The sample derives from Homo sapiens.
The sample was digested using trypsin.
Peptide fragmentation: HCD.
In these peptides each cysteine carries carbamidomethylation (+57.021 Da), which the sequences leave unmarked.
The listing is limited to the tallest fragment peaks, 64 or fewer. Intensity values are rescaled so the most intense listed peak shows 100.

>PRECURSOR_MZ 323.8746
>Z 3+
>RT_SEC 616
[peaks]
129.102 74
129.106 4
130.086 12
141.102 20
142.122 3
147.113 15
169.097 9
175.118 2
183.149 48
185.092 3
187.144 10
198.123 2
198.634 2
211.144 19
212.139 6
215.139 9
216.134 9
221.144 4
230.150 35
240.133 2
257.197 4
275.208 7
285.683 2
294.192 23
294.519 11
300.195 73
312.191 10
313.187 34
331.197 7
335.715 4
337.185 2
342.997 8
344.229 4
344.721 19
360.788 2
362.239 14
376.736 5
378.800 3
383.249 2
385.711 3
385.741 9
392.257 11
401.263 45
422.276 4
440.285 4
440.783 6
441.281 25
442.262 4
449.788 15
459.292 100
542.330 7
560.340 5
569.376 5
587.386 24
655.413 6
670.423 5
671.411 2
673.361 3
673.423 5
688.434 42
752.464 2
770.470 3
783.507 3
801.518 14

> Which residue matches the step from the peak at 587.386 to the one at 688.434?
Difference 101.048, in line with threonine (T) (residue mass 101.048).

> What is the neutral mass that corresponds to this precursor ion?
Evaluating 3 × (m/z − 1.00728) gives 968.602 Da.

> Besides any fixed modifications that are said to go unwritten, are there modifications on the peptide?
Modifications to report: none.

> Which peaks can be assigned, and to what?
147.113 y1; 275.208 y2; 362.239 y3; 459.292 y4; 230.150 y4^2+; 587.386 y5; 688.434 y6; 344.721 y6^2+; 801.518 y7; 401.263 y7^2+; 449.788 y8^2+; 300.195 y8^3+; 169.097 b2; 129.102 y1-H2O; 130.086 y1-NH3; 257.197 y2-H2O; 344.229 y3-H2O; 441.281 y4-H2O; 442.262 y4-NH3; 221.144 y4-H2O^2+; 569.376 y5-H2O; 285.683 y5-NH3^2+; 670.423 y6-H2O; 671.411 y6-NH3; 335.715 y6-H2O^2+; 783.507 y7-H2O; 392.257 y7-H2O^2+; 440.783 y8-H2O^2+; 141.102 a2; 183.149 internal PL-CO; 185.092 internal PS; 187.144 internal LT-CO; 198.123 internal SK-H2O; 211.144 internal PL; 215.139 internal LT; 216.134 internal SK; 312.191 internal PLT; 313.187 internal KPS; 440.285 internal PLTK

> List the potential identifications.
APLTKPSKK, 0.99